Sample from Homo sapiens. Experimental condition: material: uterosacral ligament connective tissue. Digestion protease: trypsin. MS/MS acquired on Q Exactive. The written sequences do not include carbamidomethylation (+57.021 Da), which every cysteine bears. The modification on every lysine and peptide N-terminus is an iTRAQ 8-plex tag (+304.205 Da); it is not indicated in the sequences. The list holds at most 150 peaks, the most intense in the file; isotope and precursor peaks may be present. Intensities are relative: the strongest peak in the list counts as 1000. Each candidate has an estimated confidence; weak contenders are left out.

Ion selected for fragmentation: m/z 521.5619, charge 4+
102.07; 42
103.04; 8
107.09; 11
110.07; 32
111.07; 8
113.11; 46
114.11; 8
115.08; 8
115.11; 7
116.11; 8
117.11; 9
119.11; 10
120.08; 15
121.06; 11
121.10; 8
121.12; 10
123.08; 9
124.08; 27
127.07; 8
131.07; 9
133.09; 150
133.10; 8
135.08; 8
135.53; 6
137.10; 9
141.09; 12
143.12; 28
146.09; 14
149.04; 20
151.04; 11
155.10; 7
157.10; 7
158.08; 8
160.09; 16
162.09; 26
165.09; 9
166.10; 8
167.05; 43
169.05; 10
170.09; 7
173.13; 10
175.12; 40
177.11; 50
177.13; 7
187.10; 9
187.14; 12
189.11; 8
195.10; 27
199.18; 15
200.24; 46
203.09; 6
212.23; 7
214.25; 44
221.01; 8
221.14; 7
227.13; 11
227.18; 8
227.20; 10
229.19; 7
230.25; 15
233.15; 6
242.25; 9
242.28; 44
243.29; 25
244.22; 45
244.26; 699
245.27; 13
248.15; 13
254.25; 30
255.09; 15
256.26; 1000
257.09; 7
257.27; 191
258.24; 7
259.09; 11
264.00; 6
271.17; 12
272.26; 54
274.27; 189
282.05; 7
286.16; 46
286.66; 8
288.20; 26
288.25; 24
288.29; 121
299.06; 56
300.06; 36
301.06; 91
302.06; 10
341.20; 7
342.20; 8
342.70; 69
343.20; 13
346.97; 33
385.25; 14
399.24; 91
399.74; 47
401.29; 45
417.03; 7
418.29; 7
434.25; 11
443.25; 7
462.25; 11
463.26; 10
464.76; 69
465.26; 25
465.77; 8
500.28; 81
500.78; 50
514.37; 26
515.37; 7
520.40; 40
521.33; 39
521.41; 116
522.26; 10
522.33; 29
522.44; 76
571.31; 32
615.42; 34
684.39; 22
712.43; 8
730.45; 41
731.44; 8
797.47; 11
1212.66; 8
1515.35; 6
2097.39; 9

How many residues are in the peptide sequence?
Number of residues: 16.

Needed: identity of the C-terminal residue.
Arginine, i.e. R.

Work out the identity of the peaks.
110.07: immonium H
111.07: immonium H isotope
113.11: reporter
114.11: reporter
115.11: reporter
116.11: reporter
117.11: reporter
119.11: reporter
121.12: reporter
175.12: y1
271.17: y2-NH3
286.16: b2++
288.20: y2
342.70: b3++
343.20: b3++ isotope
399.24: b4++
399.74: b4++ isotope
401.29: y3
434.25: b1
464.76: b5++
465.26: b5++ isotope
465.77: b5++ 2nd isotope
500.28: b6++
500.78: b6++ isotope
514.37: y4
515.37: y4 isotope
571.31: b2
615.42: y5
684.39: b3
712.43: y6-H2O
730.45: y6
731.44: y6 isotope
797.47: b4

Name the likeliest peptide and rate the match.
1. EHLLMALAGIDTLLIR (confidence 99%)

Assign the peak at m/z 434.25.
The peak at m/z 434.25 is the ion b1, which here means the first residue (E), charge 1+.

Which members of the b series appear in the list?
b1, b2, b3, b4, b5 and b6.

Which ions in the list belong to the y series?
y1, y2, y3, y4, y5 and y6.